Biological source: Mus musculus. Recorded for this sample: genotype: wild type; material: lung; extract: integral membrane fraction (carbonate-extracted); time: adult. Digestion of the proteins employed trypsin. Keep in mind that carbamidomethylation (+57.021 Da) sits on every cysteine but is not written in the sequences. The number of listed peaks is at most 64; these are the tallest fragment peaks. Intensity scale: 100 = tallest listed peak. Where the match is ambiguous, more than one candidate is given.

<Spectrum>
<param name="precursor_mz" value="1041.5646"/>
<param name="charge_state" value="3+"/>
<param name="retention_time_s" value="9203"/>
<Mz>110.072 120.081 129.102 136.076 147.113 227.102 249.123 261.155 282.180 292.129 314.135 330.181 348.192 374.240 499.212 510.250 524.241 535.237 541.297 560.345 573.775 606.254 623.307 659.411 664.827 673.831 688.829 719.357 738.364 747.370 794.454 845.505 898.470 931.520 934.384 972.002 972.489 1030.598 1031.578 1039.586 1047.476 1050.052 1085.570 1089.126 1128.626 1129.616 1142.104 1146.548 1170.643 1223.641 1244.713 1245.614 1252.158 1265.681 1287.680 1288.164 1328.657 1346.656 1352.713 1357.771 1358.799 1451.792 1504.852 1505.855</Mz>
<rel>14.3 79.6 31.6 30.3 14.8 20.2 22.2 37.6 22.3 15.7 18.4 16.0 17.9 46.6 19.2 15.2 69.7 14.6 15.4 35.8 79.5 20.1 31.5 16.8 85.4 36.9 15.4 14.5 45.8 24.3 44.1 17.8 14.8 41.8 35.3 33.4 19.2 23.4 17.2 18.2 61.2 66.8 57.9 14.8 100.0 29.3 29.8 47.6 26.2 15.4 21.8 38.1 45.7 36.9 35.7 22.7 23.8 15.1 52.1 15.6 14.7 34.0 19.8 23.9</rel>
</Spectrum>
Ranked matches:
1. VSPESNAVYVSMGLAIFLTLVHPFLVYR, low
Measured neutral mass: 3121.672 Da
Assignments: 794.454 = y6, 931.520 = y7, 1030.598 = y8, 1244.713 = y10, 1504.852 = y12, 110.072 = imm. H, 120.081 = imm. F, 136.076 = imm. Y, 1505.855 = y12 isotope
Likely co-fragmented peptide: SECTKAEQLVVTFVAGYIAGVFCAIVSHPADSVVSVLNK, 4+, precursor 1042.29. Ions: 147.113 = y1, 261.155 = y2, 374.240 = y3, 606.254 = b5, 659.411 = y6, 845.505 = y8, 1031.578 = y10, 1047.476 = b9, 1128.626 = y11, 1146.548 = b10, 1245.614 = b11, 1265.681 = y12, 1346.656 = b12, 1352.713 = y13, 1451.792 = y14